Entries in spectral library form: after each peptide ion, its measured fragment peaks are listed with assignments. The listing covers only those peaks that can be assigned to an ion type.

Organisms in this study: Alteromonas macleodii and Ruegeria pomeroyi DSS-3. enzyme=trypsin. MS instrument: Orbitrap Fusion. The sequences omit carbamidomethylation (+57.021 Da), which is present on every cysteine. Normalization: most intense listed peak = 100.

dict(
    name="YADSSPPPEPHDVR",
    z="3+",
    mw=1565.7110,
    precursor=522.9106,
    data=[
    (157.097, 11, "int(SP-CO)"),
    (158.092, 5, "y1-NH3"),
    (159.076, 11, "int(AD-CO)"),
    (175.119, 23, "y1"),
    (185.092, 6, "int(SP)"),
    (187.071, 5, "int(AD)"),
    (195.113, 11, "y3^2"),
    (199.107, 7, "int(PE-CO)"),
    (207.112, 66, "a2"),
    (209.092, 7, "int(PE-H2O)"),
    (227.103, 8, "int(PE)"),
    (235.106, 22, "b2"),
    (263.640, 5, "y4^2"),
    (274.187, 100, "y2"),
    (312.166, 12, "y5^2"),
    (324.154, 9, "int(PPE)"),
    (350.137, 17, "b3"),
    (421.209, 12, "int(PPPE)"),
    (425.214, 20, "y7^2"),
    (449.214, 10, "int(PHDV)"),
    (473.740, 59, "y8^2"),
    (513.749, 8, "y9-NH3^2"),
    (526.271, 6, "y4"),
    (623.325, 44, "y5"),
    (673.291, 23, "int(PPEPHD)"),
    (752.359, 5, "y6"),
    (849.420, 63, "y7"),
    (946.472, 49, "y8"),
    (1043.521, 15, "y9")
]
)
Confidence in the match: firm, 99%

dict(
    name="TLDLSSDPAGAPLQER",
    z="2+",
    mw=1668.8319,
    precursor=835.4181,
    data=[
    (169.097, 3, "int(PA)"),
    (175.119, 12, "y1"),
    (187.144, 27, "a2"),
    (201.123, 10, "int(LS)"),
    (211.144, 3, "int(PL)"),
    (215.139, 16, "b2"),
    (226.118, 5, "int(PAG)"),
    (229.118, 9, "int(LD)"),
    (297.155, 5, "int(PAGA)"),
    (312.154, 4, "b3-H2O"),
    (316.149, 5, "int(DLS)"),
    (330.165, 48, "b3"),
    (339.203, 5, "int(PLQ)"),
    (415.255, 5, "a4"),
    (443.250, 4, "b4"),
    (469.756, 5, "y9^2"),
    (625.329, 5, "y5-NH3"),
    (642.356, 29, "y5"),
    (713.391, 5, "y6"),
    (770.415, 14, "y7"),
    (841.454, 6, "y8"),
    (921.480, 3, "y9-NH3"),
    (938.504, 100, "y9"),
    (1053.531, 9, "y10"),
    (1140.562, 14, "y11"),
    (1227.596, 19, "y12"),
    (1340.683, 3, "y13"),
    (1455.709, 6, "y14")
]
)
Confidence in the match: good, 90%

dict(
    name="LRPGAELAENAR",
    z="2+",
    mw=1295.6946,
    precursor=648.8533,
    data=[
    (155.081, 4, "int(PG)"),
    (158.092, 7, "y1-NH3"),
    (175.119, 23, "y1"),
    (186.087, 2, "int(NA)"),
    (201.087, 2, "int(AE)"),
    (226.118, 5, "int(PGA)"),
    (229.130, 4, "y2-NH3"),
    (246.156, 4, "y2"),
    (253.165, 92, "b2-NH3"),
    (270.192, 41, "b2"),
    (343.171, 6, "y3-NH3"),
    (355.161, 8, "int(PGAE)"),
    (360.198, 17, "y3"),
    (369.215, 2, "b7^2"),
    (404.739, 3, "b8^2"),
    (468.244, 3, "int(PGAEL)"),
    (469.258, 2, "b9^2"),
    (489.241, 3, "y4"),
    (505.258, 2, "y10-H2O^2"),
    (514.261, 28, "y10^2"),
    (539.283, 2, "int(PGAELA)"),
    (560.277, 8, "y5"),
    (583.798, 9, "y11-NH3^2"),
    (592.313, 5, "y11^2"),
    (596.351, 3, "a6"),
    (624.346, 12, "b6"),
    (640.344, 8, "precursor-NH3^2"),
    (673.361, 14, "y6"),
    (709.430, 2, "a7"),
    (737.432, 6, "b7"),
    (780.477, 3, "a8"),
    (802.401, 6, "y7"),
    (808.466, 8, "b8"),
    (873.438, 4, "y8"),
    (909.515, 5, "a9"),
    (930.461, 11, "y9"),
    (937.507, 16, "b9"),
    (1009.512, 2, "y10-H2O"),
    (1010.491, 5, "y10-NH3"),
    (1023.557, 2, "a10"),
    (1027.515, 100, "y10"),
    (1051.553, 7, "b10"),
    (1094.597, 10, "a11"),
    (1122.594, 6, "b11")
]
)
Confidence in the match: firm, 99%

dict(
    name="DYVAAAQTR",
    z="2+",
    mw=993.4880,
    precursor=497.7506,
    data=[
    (158.092, 3, "y1-NH3"),
    (171.113, 6, "int(VA)"),
    (175.119, 12, "y1"),
    (200.103, 4, "int(AQ)"),
    (242.149, 2, "int(VAA)"),
    (251.102, 100, "a2"),
    (259.140, 4, "y2-NH3"),
    (271.140, 2, "int(AAQ)"),
    (276.166, 3, "y2"),
    (279.097, 45, "b2"),
    (342.176, 2, "int(AAAQ)"),
    (378.165, 8, "b3"),
    (387.197, 2, "y3-NH3"),
    (404.225, 5, "y3"),
    (449.207, 2, "b4"),
    (458.235, 2, "y4-NH3"),
    (475.263, 16, "y4"),
    (528.288, 9, "y5-H2O"),
    (546.299, 36, "y5"),
    (600.309, 4, "y6-NH3"),
    (617.336, 77, "y6"),
    (698.393, 11, "y7-H2O"),
    (716.403, 32, "y7")
]
)
Confidence in the match: firm, 99%